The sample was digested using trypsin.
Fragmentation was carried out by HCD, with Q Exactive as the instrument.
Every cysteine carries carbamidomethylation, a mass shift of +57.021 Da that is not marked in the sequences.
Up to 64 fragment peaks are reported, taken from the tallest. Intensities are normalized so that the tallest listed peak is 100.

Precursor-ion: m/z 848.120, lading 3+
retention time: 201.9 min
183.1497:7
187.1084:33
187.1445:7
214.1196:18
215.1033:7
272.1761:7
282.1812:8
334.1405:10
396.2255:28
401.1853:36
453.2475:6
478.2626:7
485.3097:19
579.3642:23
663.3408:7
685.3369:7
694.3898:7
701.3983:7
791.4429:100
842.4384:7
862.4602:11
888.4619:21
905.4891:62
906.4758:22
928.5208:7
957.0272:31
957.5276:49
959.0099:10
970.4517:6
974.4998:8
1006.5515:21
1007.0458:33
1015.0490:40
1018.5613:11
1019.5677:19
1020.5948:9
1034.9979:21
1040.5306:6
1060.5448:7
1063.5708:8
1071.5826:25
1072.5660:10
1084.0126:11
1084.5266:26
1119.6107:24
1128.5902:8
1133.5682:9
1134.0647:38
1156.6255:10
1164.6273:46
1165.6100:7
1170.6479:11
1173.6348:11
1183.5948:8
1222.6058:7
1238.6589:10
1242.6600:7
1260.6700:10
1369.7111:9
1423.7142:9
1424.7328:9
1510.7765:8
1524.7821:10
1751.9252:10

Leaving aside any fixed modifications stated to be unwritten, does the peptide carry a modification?
None to report.

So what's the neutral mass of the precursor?
Multiplying (m/z − 1.00728) by 3 gives a neutral mass of 2541.338 Da.

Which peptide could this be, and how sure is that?
DVWILNRYLSYTLNPDYIRK, near certain

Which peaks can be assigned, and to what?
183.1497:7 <unknown>
187.1084:33 <a2>
187.1445:7 <unknown>
214.1196:18 <unknown>
215.1033:7 <b2>
272.1761:7 <unknown>
282.1812:8 <unknown>
334.1405:10 <unknown>
396.2255:28 <y6++>
401.1853:36 <b3>
453.2475:6 <y7++>
478.2626:7 <unknown>
485.3097:19 <unknown>
579.3642:23 <y4>
663.3408:7 <unknown>
685.3369:7 <unknown>
694.3898:7 <y5>
701.3983:7 <unknown>
791.4429:100 <y6>
842.4384:7 <prec-NH3+++>
862.4602:11 <unknown>
888.4619:21 <y7-NH3>
905.4891:62 <y7>
906.4758:22 <unknown>
928.5208:7 <unknown>
957.0272:31 <unknown>
957.5276:49 <unknown>
959.0099:10 <unknown>
970.4517:6 <unknown>
974.4998:8 <unknown>
1006.5515:21 <y16-NH3++>
1007.0458:33 <y16-NH3++ 13C>
1015.0490:40 <y16++>
1018.5613:11 <y8>
1019.5677:19 <unknown>
1020.5948:9 <unknown>
1034.9979:21 <unknown>
1040.5306:6 <unknown>
1060.5448:7 <b8>
1063.5708:8 <unknown>
1071.5826:25 <y17++>
1072.5660:10 <unknown>
1084.0126:11 <unknown>
1084.5266:26 <unknown>
1119.6107:24 <y9>
1128.5902:8 <unknown>
1133.5682:9 <unknown>
1134.0647:38 <unknown>
1156.6255:10 <b9-NH3>
1164.6273:46 <y18++>
1165.6100:7 <unknown>
1170.6479:11 <unknown>
1173.6348:11 <b9>
1183.5948:8 <unknown>
1222.6058:7 <unknown>
1238.6589:10 <unknown>
1242.6600:7 <b10-H2O>
1260.6700:10 <b10>
1369.7111:9 <y11>
1423.7142:9 <b11>
1424.7328:9 <unknown>
1510.7765:8 <unknown>
1524.7821:10 <b12>
1751.9252:10 <b14>

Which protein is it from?
Aminopeptidase N (Anpep, P97449), residues 836 to 855.